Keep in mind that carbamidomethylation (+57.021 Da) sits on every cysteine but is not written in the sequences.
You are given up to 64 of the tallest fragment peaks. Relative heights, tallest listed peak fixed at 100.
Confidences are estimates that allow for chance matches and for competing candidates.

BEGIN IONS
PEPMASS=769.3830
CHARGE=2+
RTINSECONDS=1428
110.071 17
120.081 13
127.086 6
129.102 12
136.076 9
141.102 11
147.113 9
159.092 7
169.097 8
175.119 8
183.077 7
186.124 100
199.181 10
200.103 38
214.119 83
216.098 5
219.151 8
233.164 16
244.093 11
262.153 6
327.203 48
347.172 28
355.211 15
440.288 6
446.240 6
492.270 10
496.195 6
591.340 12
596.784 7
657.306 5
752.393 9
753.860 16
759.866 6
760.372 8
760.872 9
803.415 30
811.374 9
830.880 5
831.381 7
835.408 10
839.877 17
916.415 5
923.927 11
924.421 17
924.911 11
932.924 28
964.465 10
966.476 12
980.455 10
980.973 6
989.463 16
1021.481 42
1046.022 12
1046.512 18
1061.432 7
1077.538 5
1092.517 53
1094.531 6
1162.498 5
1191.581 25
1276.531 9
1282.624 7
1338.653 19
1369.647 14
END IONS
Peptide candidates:
  AQFVAGETETEISR: very strong, 99%
Modified residues: none
Calculated monoisotopic mass: 1536.7420 Da
Matched intensity: 28%
Cleavages seen: 7 of 13
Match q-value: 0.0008
Interpreted peaks: 175.119 y1 | 262.153 y2 | 964.465 y8 | 1021.481 y9 | 1092.517 y10 | 1191.581 y11 | 1338.653 y12 | 200.103 b2 | 347.172 b3 | 446.240 b4 | 183.077 b2-NH3 | 916.415 b9-NH3 | 760.372 parent-H2O^2 | 760.872 parent-NH3^2 | 120.081 F immonium

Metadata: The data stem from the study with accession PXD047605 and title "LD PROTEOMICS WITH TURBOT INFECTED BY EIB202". The sample was prepared from Scophthalmus maximus. Conditions of this sample: material: liver lipid droplets; time: 48 hours post-injection; treatment: PBS injection (control). Enzyme: trypsin. Note that the data were acquired on Q Exactive HF with HCD fragmentation.